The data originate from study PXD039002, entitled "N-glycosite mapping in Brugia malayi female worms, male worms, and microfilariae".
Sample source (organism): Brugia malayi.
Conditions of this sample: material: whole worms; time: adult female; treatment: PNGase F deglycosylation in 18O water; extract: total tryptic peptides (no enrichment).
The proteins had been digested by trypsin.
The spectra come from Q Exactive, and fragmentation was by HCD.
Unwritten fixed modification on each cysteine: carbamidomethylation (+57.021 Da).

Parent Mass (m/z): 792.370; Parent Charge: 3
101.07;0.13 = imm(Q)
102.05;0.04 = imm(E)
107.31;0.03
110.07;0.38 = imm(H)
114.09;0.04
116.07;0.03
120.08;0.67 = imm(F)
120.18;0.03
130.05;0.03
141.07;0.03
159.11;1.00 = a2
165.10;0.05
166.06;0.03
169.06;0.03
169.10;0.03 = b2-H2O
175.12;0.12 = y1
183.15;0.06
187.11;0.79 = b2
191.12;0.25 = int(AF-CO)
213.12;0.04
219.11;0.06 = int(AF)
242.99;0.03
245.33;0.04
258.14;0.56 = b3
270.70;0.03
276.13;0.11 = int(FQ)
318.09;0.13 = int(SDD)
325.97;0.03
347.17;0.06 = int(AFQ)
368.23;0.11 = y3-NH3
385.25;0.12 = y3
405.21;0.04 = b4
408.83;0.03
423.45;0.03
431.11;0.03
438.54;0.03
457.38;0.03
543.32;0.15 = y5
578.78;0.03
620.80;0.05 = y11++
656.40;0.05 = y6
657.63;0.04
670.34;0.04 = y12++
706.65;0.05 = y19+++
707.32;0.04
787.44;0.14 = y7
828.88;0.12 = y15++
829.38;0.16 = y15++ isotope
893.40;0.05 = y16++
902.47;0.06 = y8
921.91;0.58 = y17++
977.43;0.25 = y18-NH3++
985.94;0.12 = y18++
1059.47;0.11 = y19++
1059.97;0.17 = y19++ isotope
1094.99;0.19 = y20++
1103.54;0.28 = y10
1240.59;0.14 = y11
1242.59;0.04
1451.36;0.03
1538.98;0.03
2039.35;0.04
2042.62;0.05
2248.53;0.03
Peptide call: SVAFQGESDDVHSNDMLGTPIR (0.99)
Chemical formula: C99H155N29O37S; Theoretical neutral mass: 2374.0859 Da; Share of listed intensity explained: 88%; Cleavages seen: 15 of 21; From protein: Uncharacterized protein (Bm8094, A0A4E9F1H1); Protein positions: 714-735